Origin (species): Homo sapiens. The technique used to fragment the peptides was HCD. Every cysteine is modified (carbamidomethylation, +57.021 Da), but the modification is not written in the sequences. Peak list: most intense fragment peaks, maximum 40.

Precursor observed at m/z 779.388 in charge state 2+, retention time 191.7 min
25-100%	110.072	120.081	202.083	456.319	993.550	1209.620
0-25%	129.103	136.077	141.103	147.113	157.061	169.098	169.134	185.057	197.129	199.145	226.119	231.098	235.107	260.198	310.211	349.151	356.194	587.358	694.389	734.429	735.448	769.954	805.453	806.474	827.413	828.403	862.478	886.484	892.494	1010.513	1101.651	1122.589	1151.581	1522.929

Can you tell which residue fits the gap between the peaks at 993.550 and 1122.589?
A residue mass of 129.043, that of glutamate (E), matches the observed gap of 129.039.

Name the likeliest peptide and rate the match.
1) SNFSETSAFMPVLK (prob. 99%)

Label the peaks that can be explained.
120.081	Imm-F
129.103	y1-H2O
147.113	y1
169.134	internal-PV-CO
185.057	b2-NH3
197.129	internal-PV
202.083	b2
231.098	internal-ET
235.107	internal-FS
260.198	y2
310.211	internal-PVL
349.151	b3
456.319	y4
587.358	y5
734.429	y6
892.494	y8
993.550	y9
1122.589	y10
1209.620	y11

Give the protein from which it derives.
Protein transport protein Sec31A (SEC31A, O94979), residues 1196 to 1209.

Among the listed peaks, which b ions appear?
b2 and b3.

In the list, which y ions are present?
y1, y2, y4, y5, y6, y8, y9, y10 and y11.

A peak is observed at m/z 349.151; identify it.
The m/z 349.151 peak is b3, meaning the first 3 residues (SNF), charge 1+.